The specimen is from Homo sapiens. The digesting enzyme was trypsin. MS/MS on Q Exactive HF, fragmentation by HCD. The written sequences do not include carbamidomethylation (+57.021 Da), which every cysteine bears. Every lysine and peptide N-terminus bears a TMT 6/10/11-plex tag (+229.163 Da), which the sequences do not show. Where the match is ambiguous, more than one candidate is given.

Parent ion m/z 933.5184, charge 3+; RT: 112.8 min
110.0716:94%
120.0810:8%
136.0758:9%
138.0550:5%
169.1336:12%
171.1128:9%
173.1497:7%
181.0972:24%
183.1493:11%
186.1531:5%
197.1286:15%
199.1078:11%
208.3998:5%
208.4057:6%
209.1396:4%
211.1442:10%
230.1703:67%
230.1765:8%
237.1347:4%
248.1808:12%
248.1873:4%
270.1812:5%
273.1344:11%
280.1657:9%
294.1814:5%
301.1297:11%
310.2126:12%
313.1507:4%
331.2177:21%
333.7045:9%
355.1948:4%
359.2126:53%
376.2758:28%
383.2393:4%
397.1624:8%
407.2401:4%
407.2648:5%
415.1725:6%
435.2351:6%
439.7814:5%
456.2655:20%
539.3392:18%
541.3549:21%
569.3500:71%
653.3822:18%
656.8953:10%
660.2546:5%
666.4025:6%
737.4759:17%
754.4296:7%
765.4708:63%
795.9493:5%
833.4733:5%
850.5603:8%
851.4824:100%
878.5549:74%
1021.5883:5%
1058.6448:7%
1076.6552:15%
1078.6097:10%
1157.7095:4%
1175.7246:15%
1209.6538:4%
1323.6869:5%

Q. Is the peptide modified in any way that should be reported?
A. No, none to report.

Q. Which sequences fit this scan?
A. EPIPVLPTVHYNMGGIPTNYK
Certainty: firm, 99%
Lower-ranked matches: none

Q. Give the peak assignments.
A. 376.28 (y1), 539.34 (y2), 653.38 (y3), 754.43 (y4), 851.48 (y5), 1021.59 (y7), 1078.61 (y8), 1209.65 (y9), 1323.69 (y10), 359.21 (b1), 456.27 (b2), 569.35 (b3), 666.40 (b4), 765.47 (b5), 878.55 (b6), 1076.66 (b8), 1175.72 (b9), 656.90 (b10²⁺), 833.47 (y5-H2O), 1058.64 (b8-H2O), 1157.71 (b9-H2O), 331.22 (a1), 541.35 (a3), 737.48 (a5), 850.56 (a6), 169.13 (internal-PV-CO), 171.11 (internal-GI), 181.10 (internal-PT-H2O), 183.15 (internal-PI-CO), 197.13 (internal-PV), 199.11 (internal-PT), 209.14 (internal-VH-CO), 211.14 (internal-PI), 237.13 (internal-VH), 273.13 (internal-HY-CO), 301.13 (internal-HY), 310.21 (internal-IPV), 313.15 (internal-PTN), 407.26 (internal-PIPV), 415.17 (internal-HYN), 435.24 (internal-PTVH), 110.07 (Imm-H), 136.08 (Imm-Y), 230.17 (tag ion)

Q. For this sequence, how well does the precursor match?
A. The error is +3.3 ppm relative to the theoretical m/z of 933.5154.